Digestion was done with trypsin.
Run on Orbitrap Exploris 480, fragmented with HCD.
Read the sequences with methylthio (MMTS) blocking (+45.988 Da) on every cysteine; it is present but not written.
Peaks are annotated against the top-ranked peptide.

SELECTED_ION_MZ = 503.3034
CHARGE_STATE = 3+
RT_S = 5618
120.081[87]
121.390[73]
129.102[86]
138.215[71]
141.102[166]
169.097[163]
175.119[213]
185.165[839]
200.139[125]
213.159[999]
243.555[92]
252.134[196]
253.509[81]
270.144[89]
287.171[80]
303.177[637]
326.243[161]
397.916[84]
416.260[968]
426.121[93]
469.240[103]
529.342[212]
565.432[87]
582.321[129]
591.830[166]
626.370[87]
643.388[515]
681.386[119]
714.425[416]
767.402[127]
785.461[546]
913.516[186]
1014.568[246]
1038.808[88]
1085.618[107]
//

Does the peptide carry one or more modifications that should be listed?
No reportable modification.

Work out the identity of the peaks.
| m/z | ion |
|---|---|
| 141.102 | internal-PA-CO |
| 169.097 | internal-PA |
| 175.119 | y1 |
| 185.165 | a2 |
| 213.159 | b2 |
| 252.134 | internal-PAT-H2O |
| 270.144 | internal-PAT |
| 303.177 | y3 |
| 326.243 | b3 |
| 416.260 | y4 |
| 469.240 | internal-PATQA |
| 529.342 | y5 |
| 591.830 | y12 2+ |
| 643.388 | y6 |
| 714.425 | y7 |
| 785.461 | y8 |
| 913.516 | y9 |
| 1014.568 | y10 |

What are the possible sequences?
LVIPATQAANILGAR, 0.99

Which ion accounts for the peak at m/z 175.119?
The peak at m/z 175.119 is assigned to y1, which represents the last residue (R), charge 1+.

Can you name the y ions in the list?
y1, y3, y4, y5, y6, y7, y8, y9, y10 and y12.

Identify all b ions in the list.
b2 and b3.

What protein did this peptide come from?
dynamin GTPase (AXG93_1838s1110, A0A176WGT2), residues 171 to 185.